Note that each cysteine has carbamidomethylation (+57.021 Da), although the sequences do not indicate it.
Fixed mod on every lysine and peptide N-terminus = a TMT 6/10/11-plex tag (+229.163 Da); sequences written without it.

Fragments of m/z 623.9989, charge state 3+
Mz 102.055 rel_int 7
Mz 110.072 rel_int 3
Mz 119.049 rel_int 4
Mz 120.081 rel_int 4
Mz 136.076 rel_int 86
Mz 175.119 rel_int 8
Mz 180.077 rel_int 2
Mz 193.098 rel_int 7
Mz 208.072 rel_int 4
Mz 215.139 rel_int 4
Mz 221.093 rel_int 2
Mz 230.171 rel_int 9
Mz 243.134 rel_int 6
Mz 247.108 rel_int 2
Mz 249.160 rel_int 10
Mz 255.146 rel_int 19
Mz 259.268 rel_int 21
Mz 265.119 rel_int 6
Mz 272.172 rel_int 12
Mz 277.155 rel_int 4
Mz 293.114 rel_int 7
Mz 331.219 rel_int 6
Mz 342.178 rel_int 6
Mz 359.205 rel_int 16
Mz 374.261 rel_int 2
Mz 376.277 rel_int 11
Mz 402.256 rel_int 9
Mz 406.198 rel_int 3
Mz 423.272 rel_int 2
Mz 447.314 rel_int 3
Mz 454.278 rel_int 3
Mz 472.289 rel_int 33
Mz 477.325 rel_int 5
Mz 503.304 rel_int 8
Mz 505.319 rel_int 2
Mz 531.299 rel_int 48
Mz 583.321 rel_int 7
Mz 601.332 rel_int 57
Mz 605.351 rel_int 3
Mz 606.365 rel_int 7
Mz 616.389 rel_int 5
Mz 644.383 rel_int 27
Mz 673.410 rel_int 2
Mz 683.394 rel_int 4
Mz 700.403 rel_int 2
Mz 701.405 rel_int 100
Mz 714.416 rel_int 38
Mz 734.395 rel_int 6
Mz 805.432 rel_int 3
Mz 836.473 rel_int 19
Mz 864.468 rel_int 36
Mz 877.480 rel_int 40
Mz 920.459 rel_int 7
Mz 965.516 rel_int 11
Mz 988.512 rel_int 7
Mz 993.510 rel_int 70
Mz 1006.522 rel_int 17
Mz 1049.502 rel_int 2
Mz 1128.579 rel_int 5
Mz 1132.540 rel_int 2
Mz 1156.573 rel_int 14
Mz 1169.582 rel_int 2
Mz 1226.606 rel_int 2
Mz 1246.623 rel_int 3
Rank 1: TAELGYEYIELSPR [99%]
Bonds covered: 13 of 13
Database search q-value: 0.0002
Protein's organism: Bacillus subtilis
Order not shown by the fragments: none
Assigned peaks: 175.119 -> y1, 272.172 -> y2, 359.205 -> y3, 472.289 -> y4, 601.332 -> y5, 714.416 -> y6, 877.480 -> y7, 1006.522 -> y8, 1169.582 -> y9, 1226.606 -> y10, 331.219 -> b1, 402.256 -> b2, 531.299 -> b3, 644.383 -> b4, 701.405 -> b5, 864.468 -> b6, 993.510 -> b7, 1156.573 -> b8, 255.146 -> y2-NH3, 342.178 -> y3-NH3, 454.278 -> y4-H2O, 583.321 -> y5-H2O, 988.512 -> y8-H2O, 683.394 -> b5-H2O, 374.261 -> a2, 503.304 -> a3, 616.389 -> a4, 673.410 -> a5, 836.473 -> a6, 965.516 -> a7, 1128.579 -> a8, 193.098 -> GY-CO internal, 215.139 -> EL-CO internal, 221.093 -> GY internal, 243.134 -> EL internal, 249.160 -> YI-CO internal, 265.119 -> YE-CO internal, 277.155 -> YI internal, 293.114 -> YE internal, 406.198 -> EYI internal, 102.055 -> imm(E), 136.076 -> imm(Y), 230.171 -> cleaved tag

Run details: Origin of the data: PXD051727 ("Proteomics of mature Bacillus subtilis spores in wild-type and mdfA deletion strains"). The sample was sourced from Bacillus subtilis PY79. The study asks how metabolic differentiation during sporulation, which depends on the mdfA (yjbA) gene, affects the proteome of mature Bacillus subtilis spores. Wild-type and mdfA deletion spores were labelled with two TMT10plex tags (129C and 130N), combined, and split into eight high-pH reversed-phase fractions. Experimental condition: strain: PY79; material: mature spores; extract: high pH reversed-phase peptide fraction; fraction: 2. The peptides come from proteins digested with trypsin. The mass spectrometer used for acquisition was Orbitrap Fusion.